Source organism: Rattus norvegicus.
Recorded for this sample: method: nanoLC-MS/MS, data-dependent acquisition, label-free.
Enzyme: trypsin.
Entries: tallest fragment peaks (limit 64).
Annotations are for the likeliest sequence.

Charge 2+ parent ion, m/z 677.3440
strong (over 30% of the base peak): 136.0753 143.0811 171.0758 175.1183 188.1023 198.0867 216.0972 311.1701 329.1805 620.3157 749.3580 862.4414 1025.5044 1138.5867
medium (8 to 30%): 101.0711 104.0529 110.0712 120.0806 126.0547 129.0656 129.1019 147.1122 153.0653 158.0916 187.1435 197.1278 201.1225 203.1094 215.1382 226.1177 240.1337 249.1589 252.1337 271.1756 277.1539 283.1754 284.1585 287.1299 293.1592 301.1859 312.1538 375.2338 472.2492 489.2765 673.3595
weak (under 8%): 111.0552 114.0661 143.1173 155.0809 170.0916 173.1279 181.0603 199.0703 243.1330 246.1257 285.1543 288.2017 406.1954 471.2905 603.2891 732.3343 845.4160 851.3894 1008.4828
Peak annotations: 1025.5044 y8; 216.0972 b2; 862.4414 y7; 198.0867 b2-H2O; 136.0753 imm(Y); 188.1023 a2; 749.3580 y6; 175.1183 y1; 311.1701 b3-H2O; 620.3157 y5; 329.1805 b3; 1138.5867 y9; 249.1589 internal LY-CO; 277.1539 internal LY; 375.2338 y3; 187.1435 internal TL-CO; 215.1382 internal TL; 158.0916 y1-NH3; 301.1859 a3; 489.2765 y4; 312.1538 b3-NH3; 201.1225 internal SL; 472.2492 y4-NH3; 197.1278 internal TL-H2O; 104.0529 imm(M); 271.1756 y2-NH3; 288.2017 y2; 199.0703 b2-NH3; 243.1330 internal LE; 1008.4828 y8-NH3; 732.3343 y6-NH3; 406.1954 internal YLE; 845.4160 y7-NH3; 173.1279 internal SL-CO; 603.2891 y5-NH3
Matches:
1. NTLYLEMNSLR, 0.55
2. NTLYLEMSNLR, 0.40
More than one sequence is compatible with the scan.
Neutral mass: 1352.673 Da